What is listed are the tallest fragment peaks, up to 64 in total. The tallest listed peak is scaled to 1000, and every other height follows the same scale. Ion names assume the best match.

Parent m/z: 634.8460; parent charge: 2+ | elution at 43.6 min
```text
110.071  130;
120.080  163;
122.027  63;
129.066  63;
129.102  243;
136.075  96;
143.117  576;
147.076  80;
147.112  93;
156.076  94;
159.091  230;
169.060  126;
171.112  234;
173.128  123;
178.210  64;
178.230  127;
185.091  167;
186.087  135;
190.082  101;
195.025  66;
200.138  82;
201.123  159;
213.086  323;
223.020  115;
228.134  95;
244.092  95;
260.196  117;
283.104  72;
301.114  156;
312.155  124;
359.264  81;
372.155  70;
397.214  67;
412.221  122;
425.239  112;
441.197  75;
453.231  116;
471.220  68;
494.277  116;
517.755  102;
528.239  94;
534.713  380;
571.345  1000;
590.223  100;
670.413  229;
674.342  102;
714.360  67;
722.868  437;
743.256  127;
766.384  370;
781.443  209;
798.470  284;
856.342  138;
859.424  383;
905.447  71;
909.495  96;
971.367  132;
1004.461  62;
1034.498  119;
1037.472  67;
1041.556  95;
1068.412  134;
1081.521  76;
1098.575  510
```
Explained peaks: 147.11 [y1] | 260.20 [y2] | 359.26 [y3] | 571.35 [y5] | 670.41 [y6] | 798.47 [y7] | 1041.56 [y9] | 1098.58 [y10] | 171.11 [b2] | 228.13 [b3] | 471.22 [b5] | 129.10 [y1-H2O] | 781.44 [y7-NH3] | 909.50 [y8-NH3] | 143.12 [a2] | 200.14 [a3] | 301.11 [int. GDQ] | 312.16 [int. VPD] | 425.24 [int. PDVL]
Possible identities:
1. AVGDQQVPDVLK [near certain]
Chemical formula: C55H93N15O19
Calculated mass: 1267.6772 Da
Precursor error: +0.2 ppm
Bond coverage: 8 of 11
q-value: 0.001
Protein match: Bifunctional inhibitor/plant lipid transfer protein/seed storage helical domain-containing protein (LOC123428433, A0A8I6XS48)
Stretches of unproven order: A1-V2, D4-Q5, P8-D9

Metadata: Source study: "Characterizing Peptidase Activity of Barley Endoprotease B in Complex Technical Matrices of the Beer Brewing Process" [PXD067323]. Species in the dataset: Hordeum vulgare subsp. vulgare and Komagataella phaffii. These are peptides measured without any protease digest. Note that the data were acquired on Orbitrap Fusion Lumos with HCD fragmentation.